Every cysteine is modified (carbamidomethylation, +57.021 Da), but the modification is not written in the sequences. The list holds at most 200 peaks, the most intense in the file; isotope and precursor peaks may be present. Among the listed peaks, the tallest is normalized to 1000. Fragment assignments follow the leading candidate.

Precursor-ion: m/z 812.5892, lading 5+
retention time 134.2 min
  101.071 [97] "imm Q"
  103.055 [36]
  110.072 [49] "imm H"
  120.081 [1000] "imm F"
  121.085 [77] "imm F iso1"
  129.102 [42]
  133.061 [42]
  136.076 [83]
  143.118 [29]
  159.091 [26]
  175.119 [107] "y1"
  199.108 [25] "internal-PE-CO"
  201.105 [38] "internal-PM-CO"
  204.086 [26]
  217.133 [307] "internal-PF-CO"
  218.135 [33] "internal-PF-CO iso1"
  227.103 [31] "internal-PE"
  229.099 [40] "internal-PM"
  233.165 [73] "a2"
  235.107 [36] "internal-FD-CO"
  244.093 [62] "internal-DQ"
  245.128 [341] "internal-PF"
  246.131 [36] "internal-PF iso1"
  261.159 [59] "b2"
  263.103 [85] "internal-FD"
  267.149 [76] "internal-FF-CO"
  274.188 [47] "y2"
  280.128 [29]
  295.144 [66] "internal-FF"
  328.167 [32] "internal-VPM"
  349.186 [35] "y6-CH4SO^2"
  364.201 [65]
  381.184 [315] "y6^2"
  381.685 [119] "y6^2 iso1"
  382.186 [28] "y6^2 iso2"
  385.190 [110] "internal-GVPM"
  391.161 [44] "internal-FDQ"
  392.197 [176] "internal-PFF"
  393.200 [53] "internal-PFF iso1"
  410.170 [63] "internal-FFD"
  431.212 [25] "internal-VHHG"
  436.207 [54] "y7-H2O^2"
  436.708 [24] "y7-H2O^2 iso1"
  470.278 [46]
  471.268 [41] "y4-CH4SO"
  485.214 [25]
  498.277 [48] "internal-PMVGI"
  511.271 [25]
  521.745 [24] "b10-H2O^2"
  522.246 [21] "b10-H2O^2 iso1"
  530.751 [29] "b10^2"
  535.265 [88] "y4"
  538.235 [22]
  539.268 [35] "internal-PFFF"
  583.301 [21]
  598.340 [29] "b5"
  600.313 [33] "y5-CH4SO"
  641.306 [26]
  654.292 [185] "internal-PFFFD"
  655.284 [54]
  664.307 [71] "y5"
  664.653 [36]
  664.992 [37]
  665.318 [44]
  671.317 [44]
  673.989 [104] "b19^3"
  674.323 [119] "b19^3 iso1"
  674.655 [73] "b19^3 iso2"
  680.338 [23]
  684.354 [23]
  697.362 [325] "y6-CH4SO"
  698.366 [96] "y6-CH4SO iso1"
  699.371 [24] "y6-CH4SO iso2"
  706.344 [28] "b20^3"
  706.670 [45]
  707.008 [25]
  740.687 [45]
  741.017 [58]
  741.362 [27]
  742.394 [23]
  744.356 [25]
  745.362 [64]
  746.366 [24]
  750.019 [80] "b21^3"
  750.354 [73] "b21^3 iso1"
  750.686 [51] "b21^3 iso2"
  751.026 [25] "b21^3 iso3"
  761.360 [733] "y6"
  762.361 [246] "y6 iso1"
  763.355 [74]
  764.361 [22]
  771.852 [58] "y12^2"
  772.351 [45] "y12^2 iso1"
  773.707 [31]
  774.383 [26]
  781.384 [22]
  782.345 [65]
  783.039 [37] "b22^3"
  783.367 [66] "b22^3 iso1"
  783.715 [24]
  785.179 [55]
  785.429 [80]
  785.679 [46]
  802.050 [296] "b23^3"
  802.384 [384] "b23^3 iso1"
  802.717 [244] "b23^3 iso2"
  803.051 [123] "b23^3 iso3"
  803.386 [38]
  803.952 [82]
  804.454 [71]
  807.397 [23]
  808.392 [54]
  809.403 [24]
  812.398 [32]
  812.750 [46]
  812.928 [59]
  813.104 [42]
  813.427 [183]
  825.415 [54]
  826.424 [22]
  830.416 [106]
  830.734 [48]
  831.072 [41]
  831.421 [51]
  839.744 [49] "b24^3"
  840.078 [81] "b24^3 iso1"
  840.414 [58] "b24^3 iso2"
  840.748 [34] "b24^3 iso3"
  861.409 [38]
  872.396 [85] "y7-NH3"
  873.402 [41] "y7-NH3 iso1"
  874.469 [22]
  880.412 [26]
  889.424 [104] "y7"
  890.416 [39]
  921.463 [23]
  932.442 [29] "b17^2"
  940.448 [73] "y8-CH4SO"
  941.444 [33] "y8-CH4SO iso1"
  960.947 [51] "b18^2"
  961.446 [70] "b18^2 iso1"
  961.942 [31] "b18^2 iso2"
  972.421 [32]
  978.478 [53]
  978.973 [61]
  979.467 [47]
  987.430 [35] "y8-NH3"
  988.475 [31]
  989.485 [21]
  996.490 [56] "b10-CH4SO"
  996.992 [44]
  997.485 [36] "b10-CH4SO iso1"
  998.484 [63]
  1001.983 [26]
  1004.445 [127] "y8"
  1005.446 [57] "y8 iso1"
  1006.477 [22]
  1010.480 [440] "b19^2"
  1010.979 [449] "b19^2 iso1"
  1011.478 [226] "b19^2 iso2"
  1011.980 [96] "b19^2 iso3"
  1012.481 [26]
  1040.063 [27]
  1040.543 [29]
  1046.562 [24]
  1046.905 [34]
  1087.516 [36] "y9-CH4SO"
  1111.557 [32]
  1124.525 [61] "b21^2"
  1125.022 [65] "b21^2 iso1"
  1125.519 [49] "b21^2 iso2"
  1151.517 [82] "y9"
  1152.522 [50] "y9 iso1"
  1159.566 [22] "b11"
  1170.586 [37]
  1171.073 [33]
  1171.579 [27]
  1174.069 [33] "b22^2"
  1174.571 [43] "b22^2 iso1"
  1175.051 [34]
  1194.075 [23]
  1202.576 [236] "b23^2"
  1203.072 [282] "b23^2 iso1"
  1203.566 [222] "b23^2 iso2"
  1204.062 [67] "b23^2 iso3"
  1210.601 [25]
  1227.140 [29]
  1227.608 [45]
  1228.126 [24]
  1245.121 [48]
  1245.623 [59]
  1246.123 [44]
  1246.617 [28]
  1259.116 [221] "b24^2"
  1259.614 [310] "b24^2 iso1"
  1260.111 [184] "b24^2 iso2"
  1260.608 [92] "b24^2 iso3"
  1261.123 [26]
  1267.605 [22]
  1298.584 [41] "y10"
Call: LFVTHGGM[+15.9949]NSVMEAVHHGVPMVGIPFFFDQPENM[+15.9949]VR
Match confidence: tentative
Could also be: LFVTHGGMNSVM[+15.9949]EAVHHGVPMVGIPFFFDQPENM[+15.9949]VR [tentative]
The doubt is over which residue is modified.
Observed mass: 4057.910 Da

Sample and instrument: Organism of origin: Mus musculus. Digestion: trypsin.